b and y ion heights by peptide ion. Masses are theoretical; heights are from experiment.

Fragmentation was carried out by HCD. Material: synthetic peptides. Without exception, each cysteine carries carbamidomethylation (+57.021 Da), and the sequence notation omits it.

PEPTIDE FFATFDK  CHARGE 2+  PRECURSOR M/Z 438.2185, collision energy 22
1. 147.113|21 (y1)
2. 262.140|31 (y2)
3. 295.144|246 (b2)
4. 364.684|20 (y6^2)
5. 366.181|27 (b3)
6. 409.208|42 (y3)
7. 467.229|5 (b4)
8. 510.256|112 (y4)
9. 581.293|999 (y5)
10. 728.361|273 (y6)

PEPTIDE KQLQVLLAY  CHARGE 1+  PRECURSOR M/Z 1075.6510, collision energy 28
1. 253.118|8 (y2)
2. 257.161|32 (b2)
3. 366.202|10 (y3)
4. 370.245|79 (b3)
5. 479.286|13 (y4)
6. 498.303|111 (b4)
7. 578.355|11 (y5)
8. 597.372|484 (b5)
9. 706.413|34 (y6)
10. 710.456|719 (b6)
11. 819.497|9 (y7)
12. 823.540|999 (b7)
13. 894.577|961 (b8)
14. 947.556|8 (y8)

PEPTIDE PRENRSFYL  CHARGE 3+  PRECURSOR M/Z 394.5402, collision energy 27
1. 132.102|356 (y1)
2. 254.161|18 (b2)
3. 295.165|46 (y2)
4. 327.178|86 (b5^2)
5. 370.694|336 (b6^2)
6. 383.204|16 (b3)
7. 444.228|999 (b7^2)
8. 525.759|809 (b8^2)
9. 887.448|36 (b7)

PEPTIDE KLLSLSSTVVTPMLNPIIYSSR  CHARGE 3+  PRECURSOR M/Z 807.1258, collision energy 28
1. 175.119|57 (y1)
2. 349.183|67 (y3)
3. 418.237|254 (y7^2)
4. 465.287|94 (b9^2)
5. 475.259|98 (y8^2)
6. 512.246|191 (y4)
7. 514.821|42 (b10^2)
8. 565.345|254 (b11^2)
9. 613.871|147 (b12^2)
10. 625.330|218 (y5)
11. 645.847|722 (y11^2)
12. 679.392|65 (b13^2)
13. 696.371|246 (y12^2)
14. 738.414|115 (y6)
15. 795.440|91 (y14^2)
16. 830.498|147 (b8)
17. 835.467|999 (y7)
18. 929.567|423 (b9)
19. 949.510|615 (y8)
20. 1028.635|408 (b10)
21. 1062.594|225 (y9)
22. 1129.683|527 (b11)
23. 1193.635|95 (y10)
24. 1290.688|591 (y11)
25. 1357.776|90 (b13)
26. 1391.735|113 (y12)
27. 1470.860|43 (b14)

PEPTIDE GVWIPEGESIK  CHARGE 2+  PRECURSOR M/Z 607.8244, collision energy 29
1. 147.113|10 (y1)
2. 157.097|30 (b2)
3. 260.197|5 (y2)
4. 343.176|392 (b3)
5. 347.229|21 (y3)
6. 380.198|88 (y7^2)
7. 436.740|5 (y8^2)
8. 456.261|38 (b4)
9. 476.271|2 (y4)
10. 529.779|2 (y9^2)
11. 533.293|43 (y5)
12. 662.336|19 (y6)
13. 759.388|999 (y7)
14. 872.472|119 (y8)
15. 1058.552|59 (y9)

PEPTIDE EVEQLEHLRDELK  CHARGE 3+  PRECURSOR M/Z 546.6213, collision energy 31
1. 147.113|265 (y1)
2. 229.118|115 (b2)
3. 260.197|275 (y2)
4. 387.229|38 (y6^2)
5. 389.239|109 (y3)
6. 455.759|270 (y7^2)
7. 504.266|81 (y4)
8. 520.280|360 (y8^2)
9. 567.799|71 (b9^2)
10. 576.822|658 (y9^2)
11. 640.852|392 (y10^2)
12. 660.367|37 (y5)
13. 689.833|26 (b11^2)
14. 705.373|999 (y11^2)
15. 754.907|94 (y12^2)
16. 773.452|35 (y6)
17. 910.510|76 (y7)
18. 1039.553|68 (y8)

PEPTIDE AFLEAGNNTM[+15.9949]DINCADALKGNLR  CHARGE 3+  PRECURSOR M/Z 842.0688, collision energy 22
1. 219.113|474 (b2)
2. 332.197|262 (b3)
3. 461.239|254 (b4)
4. 532.277|205 (b5)
5. 589.298|114 (b6)
6. 730.370|88 (y13^2)
7. 854.411|162 (y15^2)
8. 911.433|317 (y16^2)
9. 968.454|572 (y17^2)
10. 996.965|999 (y18^2)
11. 1032.484|829 (y19^2)
12. 1033.469|355 (b19^2)
13. 1097.005|546 (y20^2)
14. 1153.547|216 (y21^2)

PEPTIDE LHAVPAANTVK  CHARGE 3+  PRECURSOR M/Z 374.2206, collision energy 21
1. 147.113|61 (y1)
2. 211.132|7 (b4^2)
3. 231.140|20 (y4^2)
4. 246.181|51 (y2)
5. 251.150|87 (b2)
6. 259.658|344 (b5^2)
7. 266.658|41 (y5^2)
8. 295.176|42 (b6^2)
9. 322.187|241 (b3)
10. 330.695|40 (b7^2)
11. 347.229|96 (y3)
12. 350.703|291 (y7^2)
13. 387.716|6 (b8^2)
14. 421.256|999 (b4)
15. 438.240|10 (b9^2)
16. 461.272|345 (y4)
17. 504.285|10 (y10^2)
18. 518.309|23 (b5)
19. 532.309|662 (y5)
20. 589.346|315 (b6)
21. 603.346|290 (y6)
22. 660.383|55 (b7)
23. 700.399|51 (y7)
24. 774.426|9 (b8)
25. 875.473|4 (b9)

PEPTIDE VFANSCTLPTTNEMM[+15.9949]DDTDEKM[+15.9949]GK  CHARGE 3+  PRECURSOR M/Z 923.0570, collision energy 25
1. 204.134|50 (y2)
2. 247.144|703 (b2)
3. 318.181|240 (b3)
4. 351.170|93 (y3)
5. 432.224|140 (b4)
6. 479.265|70 (y4)
7. 519.256|96 (b5)
8. 601.239|73 (y10^2)
9. 608.307|153 (y5)
10. 666.759|53 (y11^2)
11. 788.302|43 (y13^2)
12. 824.382|105 (y7)
13. 893.419|78 (b8)
14. 937.876|999 (y16^2)
15. 994.418|221 (y17^2)
16. 1044.942|218 (y18^2)
17. 1054.436|72 (y9)
18. 1124.958|152 (y19^2)
19. 1168.474|120 (y20^2)
20. 1225.495|114 (y21^2)
21. 1334.548|49 (y23^2)
22. 1874.745|42 (y16)

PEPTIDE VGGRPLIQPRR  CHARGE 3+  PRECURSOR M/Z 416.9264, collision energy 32
1. 157.097|604 (b2)
2. 175.119|999 (y1)
3. 214.640|71 (y3^2)
4. 234.140|45 (b5^2)
5. 290.682|71 (b6^2)
6. 370.220|195 (b4)
7. 391.753|44 (y6^2)
8. 411.253|576 (b8^2)
9. 428.273|296 (y3)
10. 440.280|738 (y7^2)
11. 546.841|496 (y9^2)
12. 556.331|84 (y4)
13. 575.352|488 (y10^2)
14. 580.357|329 (b6)
15. 693.441|221 (b7)
16. 821.499|54 (b8)
17. 879.552|55 (y7)

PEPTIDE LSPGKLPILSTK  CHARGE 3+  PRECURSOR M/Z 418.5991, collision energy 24
1. 147.113|20 (y1)
2. 201.123|222 (b2)
3. 224.642|3 (y4^2)
4. 248.160|21 (y2)
5. 329.710|30 (y6^2)
6. 335.193|67 (y3)
7. 347.218|8 (b7^2)
8. 386.252|2 (y7^2)
9. 403.760|2 (b8^2)
10. 448.277|100 (y4)
11. 450.300|27 (y8^2)
12. 478.811|64 (y9^2)
13. 483.293|11 (b5)
14. 527.337|999 (y10^2)
15. 561.361|19 (y5)
16. 570.853|180 (y11^2)
17. 596.377|7 (b6)
18. 658.413|243 (y6)
19. 693.429|3 (b7)
20. 771.497|82 (y7)
21. 806.513|12 (b8)
22. 899.592|20 (y8)
23. 956.614|50 (y9)

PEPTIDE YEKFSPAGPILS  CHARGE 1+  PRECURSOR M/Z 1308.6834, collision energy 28
1. 219.134|8 (y2)
2. 293.113|17 (b2)
3. 421.208|27 (b3)
4. 429.271|80 (y4)
5. 486.292|72 (y5)
6. 557.329|11 (y6)
7. 568.277|71 (b4)
8. 654.382|999 (y7)
9. 655.309|152 (b5)
10. 741.414|270 (y8)
11. 752.361|37 (b6)
12. 823.398|195 (b7)
13. 880.420|229 (b8)
14. 888.483|60 (y9)
15. 977.473|22 (b9)
16. 1016.578|138 (y10)
17. 1090.557|203 (b10)
18. 1145.620|20 (y11)
19. 1203.641|357 (b11)

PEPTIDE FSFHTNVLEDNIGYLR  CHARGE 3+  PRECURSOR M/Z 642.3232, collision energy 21
1. 175.119|58 (y1)
2. 288.203|33 (y2)
3. 311.190|25 (y5^2)
4. 368.211|26 (y6^2)
5. 417.201|103 (b7^2)
6. 425.725|25 (y7^2)
7. 451.266|55 (y3)
8. 473.743|92 (b8^2)
9. 490.246|47 (y8^2)
10. 508.288|999 (y4)
11. 538.264|193 (b9^2)
12. 546.788|46 (y9^2)
13. 595.777|122 (b10^2)
14. 621.372|137 (y5)
15. 652.799|318 (b11^2)
16. 709.341|211 (b12^2)
17. 734.326|36 (b6)
18. 735.415|74 (y6)
19. 737.852|23 (b13^2)
20. 833.394|412 (b7)
21. 845.931|21 (y14^2)
22. 850.442|198 (y7)
23. 946.478|96 (b8)
24. 979.484|255 (y8)
25. 1075.521|65 (b9)
26. 1092.568|47 (y9)
27. 1190.548|47 (b10)
28. 1304.591|123 (b11)
29. 1690.855|20 (y14)